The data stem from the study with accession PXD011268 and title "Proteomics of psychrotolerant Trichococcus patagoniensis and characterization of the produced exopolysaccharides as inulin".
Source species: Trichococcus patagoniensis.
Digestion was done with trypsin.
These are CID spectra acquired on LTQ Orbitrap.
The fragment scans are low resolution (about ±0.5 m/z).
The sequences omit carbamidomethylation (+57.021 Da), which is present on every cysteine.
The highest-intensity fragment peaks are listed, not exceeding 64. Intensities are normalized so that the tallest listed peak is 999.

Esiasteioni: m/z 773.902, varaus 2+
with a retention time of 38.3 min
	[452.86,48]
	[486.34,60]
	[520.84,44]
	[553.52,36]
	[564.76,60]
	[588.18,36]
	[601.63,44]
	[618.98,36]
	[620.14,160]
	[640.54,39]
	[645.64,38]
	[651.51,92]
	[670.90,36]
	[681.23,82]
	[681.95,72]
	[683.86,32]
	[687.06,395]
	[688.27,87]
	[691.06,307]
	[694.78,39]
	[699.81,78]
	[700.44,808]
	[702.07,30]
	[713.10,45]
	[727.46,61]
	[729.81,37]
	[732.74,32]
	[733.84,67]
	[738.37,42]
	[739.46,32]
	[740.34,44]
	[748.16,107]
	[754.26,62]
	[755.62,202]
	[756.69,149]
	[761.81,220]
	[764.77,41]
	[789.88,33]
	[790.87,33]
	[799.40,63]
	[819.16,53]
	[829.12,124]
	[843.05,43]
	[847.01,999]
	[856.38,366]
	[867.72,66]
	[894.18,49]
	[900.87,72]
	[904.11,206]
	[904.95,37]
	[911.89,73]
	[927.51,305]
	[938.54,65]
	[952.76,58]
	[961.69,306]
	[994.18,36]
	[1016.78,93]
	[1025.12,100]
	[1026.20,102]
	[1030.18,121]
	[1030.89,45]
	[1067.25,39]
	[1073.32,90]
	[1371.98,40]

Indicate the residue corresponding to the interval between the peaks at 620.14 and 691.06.
Peak-to-peak difference 70.92; matches alanine (A), residue mass 71.04.

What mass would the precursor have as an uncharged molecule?
The expression (m/z − 1.00728) × 2 evaluates to 1545.789 Da.

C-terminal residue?
R = arginine.

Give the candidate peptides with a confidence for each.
{"IMFEVAGVPEEVAR": "99%"}

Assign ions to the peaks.
847.01 [b8] | 700.44 [y6] | 856.38 [y8] | 691.06 [b6] | 927.51 [y9] | 620.14 [b5] | 829.12 [b8-18] | 748.16 [b7] | 1026.20 [y10] | 651.51 [y12^2] | 1073.32 [b10] | 764.77 [parent-18^2]

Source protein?
Large ribosomal subunit protein uL16 (rplP, A0A2T5IP78), residues 102 to 115.